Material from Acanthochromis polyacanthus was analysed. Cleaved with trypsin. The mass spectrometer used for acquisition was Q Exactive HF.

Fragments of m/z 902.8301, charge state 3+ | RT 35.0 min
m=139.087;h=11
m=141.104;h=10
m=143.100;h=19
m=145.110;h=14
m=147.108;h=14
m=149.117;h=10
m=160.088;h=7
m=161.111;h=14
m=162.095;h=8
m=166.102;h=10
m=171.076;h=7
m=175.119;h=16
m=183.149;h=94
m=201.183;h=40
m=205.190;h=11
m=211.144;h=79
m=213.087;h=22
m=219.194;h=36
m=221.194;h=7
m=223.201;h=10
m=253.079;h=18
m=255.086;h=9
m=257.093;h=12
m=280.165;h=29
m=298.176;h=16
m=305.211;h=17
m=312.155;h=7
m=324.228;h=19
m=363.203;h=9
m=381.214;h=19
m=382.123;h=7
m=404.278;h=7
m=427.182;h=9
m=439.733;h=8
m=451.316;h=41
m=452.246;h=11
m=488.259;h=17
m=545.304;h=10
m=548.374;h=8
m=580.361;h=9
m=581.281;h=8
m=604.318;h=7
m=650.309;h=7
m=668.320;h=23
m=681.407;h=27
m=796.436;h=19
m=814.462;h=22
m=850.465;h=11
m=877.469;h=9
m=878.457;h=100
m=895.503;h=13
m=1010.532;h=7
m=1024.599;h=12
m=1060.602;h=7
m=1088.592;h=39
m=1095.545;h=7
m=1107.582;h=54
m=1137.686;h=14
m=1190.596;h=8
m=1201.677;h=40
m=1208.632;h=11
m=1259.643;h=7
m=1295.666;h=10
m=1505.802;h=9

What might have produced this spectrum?
[+304.2054]-M[+15.9949]ESPIPILPLSTPDVDTEK[+304.2054] (prob. 0.99)

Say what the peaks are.
878.457 b5, 1107.582 y7, 451.316 y1, 1201.677 b8, 1088.592 b7, 280.165 int(SPI-H2O), 681.407 y3, 668.320 b3, 814.462 b5-CH4SO, 324.228 int(IPI), 796.436 y4, 305.211 cleaved tag, 298.176 int(SPI), 1137.686 b8-CH4SO, 895.503 y5, 1024.599 b7-CH4SO, 452.246 b1, 850.465 a5, 1208.632 y8, 1295.666 y9, 1505.802 y11, 427.182 int(PDVD), 580.361 y2, 581.281 b2, 1060.602 a7, 312.155 int(PDV), 650.309 b3-H2O, 1010.532 y6

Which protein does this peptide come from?
Septin (A0A3Q1GLG8), residues 330 to 348; number of other genes with the same peptide: 1.

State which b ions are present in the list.
b1, b2, b3, b5, b7 and b8.